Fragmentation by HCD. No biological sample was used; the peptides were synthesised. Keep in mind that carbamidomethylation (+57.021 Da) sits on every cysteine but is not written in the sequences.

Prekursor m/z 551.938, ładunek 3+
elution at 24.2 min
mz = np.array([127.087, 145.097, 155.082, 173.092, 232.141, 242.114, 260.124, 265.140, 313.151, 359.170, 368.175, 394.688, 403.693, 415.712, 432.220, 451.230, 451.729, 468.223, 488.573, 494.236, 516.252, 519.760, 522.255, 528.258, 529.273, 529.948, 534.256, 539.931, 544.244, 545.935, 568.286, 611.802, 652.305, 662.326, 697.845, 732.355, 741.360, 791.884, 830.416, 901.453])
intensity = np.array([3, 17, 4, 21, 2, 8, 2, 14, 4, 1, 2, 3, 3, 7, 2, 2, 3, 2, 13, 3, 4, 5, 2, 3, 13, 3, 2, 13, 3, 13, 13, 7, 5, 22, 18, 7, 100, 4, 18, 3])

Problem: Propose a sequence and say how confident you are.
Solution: ATSATSPHAPGFPAEGR [0.99]

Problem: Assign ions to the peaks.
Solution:
- a2, 145.097
- b2-18, 155.082
- b2, 173.092
- y2, 232.141
- b3-18, 242.114
- b3, 260.124
- y5^2+, 265.140
- b4-18, 313.151
- b8-18^2+, 368.175
- b9-18^2+, 403.693
- y8^2+, 415.712
- y4, 432.220
- y9^2+, 451.230
- y10^2+, 519.760
- y16^3+, 528.258
- y5, 529.273
- precursor-18^3+, 545.935
- y11^2+, 568.286
- b13^2+, 611.802
- y13^2+, 662.326
- y14^2+, 697.845
- y15-18^2+, 732.355
- y15^2+, 741.360
- y16^2+, 791.884
- y8, 830.416
- y9, 901.453